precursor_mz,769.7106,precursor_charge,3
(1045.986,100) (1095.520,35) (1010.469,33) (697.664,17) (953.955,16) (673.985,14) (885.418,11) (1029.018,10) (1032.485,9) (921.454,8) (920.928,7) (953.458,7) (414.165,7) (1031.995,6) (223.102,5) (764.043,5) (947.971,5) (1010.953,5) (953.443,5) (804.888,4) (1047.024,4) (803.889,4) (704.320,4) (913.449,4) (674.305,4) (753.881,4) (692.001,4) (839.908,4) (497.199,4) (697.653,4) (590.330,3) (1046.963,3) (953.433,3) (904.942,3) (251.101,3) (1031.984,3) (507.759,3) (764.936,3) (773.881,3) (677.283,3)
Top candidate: SYYTVFDRDNNRVGFANAVV
Confidence in the match: 90%
Close rivals: none found
Mods: none
Elemental formula: C103H151N29O32
Monoisotopic mass: 2306.1080 Da
Share of listed intensity explained: 56%
Backbone bonds with an ion: 8 of 19
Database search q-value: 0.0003
Neutral mass: 2306.110 Da
Peak annotations:
mz,ion
1045.986,b18++
1095.520,b19++
1010.469,b17++
1029.018,y18++
1032.485,b8
414.165,b3
764.043,prec-NH3+++
953.443,b16++
497.199,b4-H2O
251.101,b2
773.881,y14++

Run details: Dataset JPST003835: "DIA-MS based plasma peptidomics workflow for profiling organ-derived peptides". Organism: Mus musculus. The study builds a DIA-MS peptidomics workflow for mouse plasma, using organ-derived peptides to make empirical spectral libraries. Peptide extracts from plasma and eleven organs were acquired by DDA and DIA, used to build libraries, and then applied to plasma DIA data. Sample details: material: muscle; extract: endogenous peptide extract. No protease was used to prepare these peptides. The instrument was timsTOF HT.